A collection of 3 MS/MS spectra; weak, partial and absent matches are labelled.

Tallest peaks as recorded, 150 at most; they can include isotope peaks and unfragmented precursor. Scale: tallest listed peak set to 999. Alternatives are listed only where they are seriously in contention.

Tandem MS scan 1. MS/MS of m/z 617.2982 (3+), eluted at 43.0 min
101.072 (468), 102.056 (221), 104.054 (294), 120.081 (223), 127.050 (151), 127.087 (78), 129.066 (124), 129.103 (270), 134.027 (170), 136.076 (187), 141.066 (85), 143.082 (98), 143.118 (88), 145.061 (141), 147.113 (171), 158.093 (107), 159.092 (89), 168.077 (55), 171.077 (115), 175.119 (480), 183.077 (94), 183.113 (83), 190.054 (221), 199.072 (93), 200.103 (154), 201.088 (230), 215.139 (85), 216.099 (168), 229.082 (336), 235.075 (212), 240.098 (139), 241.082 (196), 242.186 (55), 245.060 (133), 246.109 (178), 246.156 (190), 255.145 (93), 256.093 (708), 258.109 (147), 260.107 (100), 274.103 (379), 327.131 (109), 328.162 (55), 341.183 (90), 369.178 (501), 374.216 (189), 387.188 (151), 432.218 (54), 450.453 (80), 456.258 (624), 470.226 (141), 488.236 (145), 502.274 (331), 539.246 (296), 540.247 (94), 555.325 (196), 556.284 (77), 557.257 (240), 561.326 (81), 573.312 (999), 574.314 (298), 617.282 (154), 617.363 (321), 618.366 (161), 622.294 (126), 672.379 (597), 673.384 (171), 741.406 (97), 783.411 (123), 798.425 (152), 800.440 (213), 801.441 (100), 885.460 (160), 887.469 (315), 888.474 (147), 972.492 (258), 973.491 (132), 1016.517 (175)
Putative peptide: [+57.0215]-DTLTSMQESQVAQQAR (0.75); alternatively none of these (0.25)
Annotation:
101.072 → immonium Q
102.056 → immonium E
104.054 → immonium M
145.061 → a_1+
158.093 → y_1-NH3+
175.119 → y_1+
200.103 → internal-AQ
215.139 → internal-TL
216.099 → internal-SQ
240.098 → internal-QE-H2O
246.109 → a_2+
246.156 → y_2+
256.093 → b_2-H2O+
258.109 → internal-QE
260.107 → internal-MQ
274.103 → b_2+
328.162 → internal-AQQ
369.178 → b_3-H2O+
374.216 → y_3+
387.188 → b_3+
470.226 → b_4-H2O+
488.236 → b_4+
502.274 → y_4+
556.284 → y_5-NH3+
557.257 → b_5-H2O+
573.312 → y_5+
574.314 → y_5+ isotope
672.379 → y_6+
673.384 → y_6+ isotope
783.411 → y_7-NH3+
800.440 → y_7+
801.441 → y_7+ isotope
887.469 → y_8+
888.474 → y_8+ isotope
1016.517 → y_9+

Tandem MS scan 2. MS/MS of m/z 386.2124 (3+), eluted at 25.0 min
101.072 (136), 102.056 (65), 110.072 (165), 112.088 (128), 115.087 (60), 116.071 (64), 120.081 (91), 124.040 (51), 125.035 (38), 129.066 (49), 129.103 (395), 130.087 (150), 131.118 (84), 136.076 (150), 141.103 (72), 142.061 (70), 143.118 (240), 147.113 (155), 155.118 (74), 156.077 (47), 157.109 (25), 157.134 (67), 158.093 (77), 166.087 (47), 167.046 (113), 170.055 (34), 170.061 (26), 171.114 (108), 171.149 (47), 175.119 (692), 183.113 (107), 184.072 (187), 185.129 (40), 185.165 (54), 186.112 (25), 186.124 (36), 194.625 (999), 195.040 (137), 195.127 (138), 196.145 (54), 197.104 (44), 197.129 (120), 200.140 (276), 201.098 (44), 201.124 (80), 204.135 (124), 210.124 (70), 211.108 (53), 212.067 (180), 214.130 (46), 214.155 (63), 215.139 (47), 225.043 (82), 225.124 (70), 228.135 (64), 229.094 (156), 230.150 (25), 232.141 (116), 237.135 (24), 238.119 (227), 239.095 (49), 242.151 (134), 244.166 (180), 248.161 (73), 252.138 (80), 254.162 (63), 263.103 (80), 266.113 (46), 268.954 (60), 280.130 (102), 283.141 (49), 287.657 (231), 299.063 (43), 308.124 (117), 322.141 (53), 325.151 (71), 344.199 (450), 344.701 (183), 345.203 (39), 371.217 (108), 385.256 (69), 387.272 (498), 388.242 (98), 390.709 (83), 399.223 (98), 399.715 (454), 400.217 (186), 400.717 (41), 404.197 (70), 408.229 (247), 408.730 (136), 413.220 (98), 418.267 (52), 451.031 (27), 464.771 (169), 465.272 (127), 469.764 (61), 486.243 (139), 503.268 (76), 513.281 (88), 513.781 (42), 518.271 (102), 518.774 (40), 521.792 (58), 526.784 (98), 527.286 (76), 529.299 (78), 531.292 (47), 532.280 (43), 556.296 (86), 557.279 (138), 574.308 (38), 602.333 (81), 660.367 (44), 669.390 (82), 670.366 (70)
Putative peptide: NNLQLADGRR (0.99)
Error: +3.9 ppm; Intensity explained: 50%
Annotation:
101.072 → immonium Q
112.088 → immonium R-NH3
157.109 → y_1-H2O+
157.134 → internal-LA-CO
158.093 → y_1-NH3+
175.119 → y_1+
185.129 → internal-LA
186.112 → y_3-NH3++
194.625 → y_3++
195.127 → y_3++ isotope
200.140 → internal-NL-CO
201.098 → a_2+
212.067 → b_2-NH3+
214.130 → internal-GR
214.155 → internal-LQ-CO
228.135 → internal-NL
229.094 → b_2+
242.151 → internal-LQ
252.138 → y_4++
287.657 → y_5++
325.151 → b_3-NH3+
344.199 → y_6++
344.701 → y_6++ isotope
345.203 → y_6++ 2nd isotope
371.217 → y_3-NH3+
388.242 → y_3+
399.223 → y_7-H2O++
399.715 → y_7-NH3++
400.217 → y_7-NH3++ isotope
400.717 → y_7-NH3++ 2nd isotope
408.229 → y_7++
408.730 → y_7++ isotope
464.771 → y_8++
465.272 → y_8++ isotope
486.243 → y_4-NH3+
503.268 → y_4+
513.281 → y_9-NH3++
513.781 → y_9-NH3++ isotope
521.792 → y_9++
556.296 → y_5-H2O+
557.279 → y_5-NH3+
574.308 → y_5+
670.366 → y_6-NH3+

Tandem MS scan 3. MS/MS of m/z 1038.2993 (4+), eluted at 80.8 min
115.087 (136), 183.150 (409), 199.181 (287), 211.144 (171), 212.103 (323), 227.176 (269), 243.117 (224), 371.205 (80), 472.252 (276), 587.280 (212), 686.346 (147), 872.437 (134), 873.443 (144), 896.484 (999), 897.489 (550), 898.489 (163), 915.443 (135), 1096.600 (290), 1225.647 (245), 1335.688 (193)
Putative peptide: LLEGEESRISLPLPN[+0.9840]FSSLNLRETNLESLPLVDTHSK as its M+1 isotope (0.30); alternatively LLEGEESRISLPLPNFSSLN[+0.9840]LRETNLESLPLVDTHSK as its M+1 isotope (0.30); alternatively LLEGEESRISLPLPNFSSLNLRETN[+0.9840]LESLPLVDTHSK as its M+1 isotope (0.25); alternatively LLEGEESRISLPLPNFSSLNLRETNLESLPLVDTHSK as its M+2 isotope (0.05)
A deamidated peptide is hard to tell from a heavier isotope of the unmodified one.
Annotation (top candidate):
183.150 → internal-LP-CO
199.181 → a_2+
211.144 → internal-LP
227.176 → b_2+
371.205 → y_3+
472.252 → y_4+
587.280 → y_5+
686.346 → y_6+
896.484 → y_8+
897.489 → y_8+ isotope
898.489 → y_8+ 2nd isotope
1096.600 → y_10+
1225.647 → y_11+

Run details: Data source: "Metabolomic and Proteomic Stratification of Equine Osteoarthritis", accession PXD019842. organism=Equus caballus. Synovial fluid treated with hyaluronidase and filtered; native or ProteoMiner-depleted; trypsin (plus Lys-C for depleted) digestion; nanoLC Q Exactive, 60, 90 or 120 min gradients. Enzyme used for proteolysis: trypsin. Acquired on Q Exactive.